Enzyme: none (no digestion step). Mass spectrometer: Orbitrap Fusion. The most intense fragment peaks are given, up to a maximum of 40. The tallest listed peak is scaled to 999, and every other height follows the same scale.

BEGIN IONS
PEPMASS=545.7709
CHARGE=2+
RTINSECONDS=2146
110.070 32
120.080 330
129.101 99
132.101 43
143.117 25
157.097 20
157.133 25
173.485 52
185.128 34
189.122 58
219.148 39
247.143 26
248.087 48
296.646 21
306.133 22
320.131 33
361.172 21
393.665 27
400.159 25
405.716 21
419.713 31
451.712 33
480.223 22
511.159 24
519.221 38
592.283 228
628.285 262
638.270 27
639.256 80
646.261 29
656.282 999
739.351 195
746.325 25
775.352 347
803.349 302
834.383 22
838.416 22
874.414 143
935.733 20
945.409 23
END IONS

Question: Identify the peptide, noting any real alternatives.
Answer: KQM[+15.9949]DHFVGL 0.99

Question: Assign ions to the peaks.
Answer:
ion	m/z
immonium H	110.070
immonium F	120.080
internal-VG-CO	129.101
y(1)	132.101
internal-VG	157.097
y(2)	189.122
internal-FV-CO	219.148
internal-FV	247.143
b(5)-NH3++	320.131
b(6)-NH3++	393.665
internal-DHF	400.159
b(7)++	451.712
b(8)++	480.223
b(4)	519.221
b(5)-CH4SO	592.283
a(5)	628.285
b(5)-H2O	638.270
b(5)-NH3	639.256
b(5)	656.282
b(6)-CH4SO	739.351
a(6)	775.352
b(6)	803.349
y(7)	834.383
b(7)-CH4SO	838.416
y(8)-NH3	945.409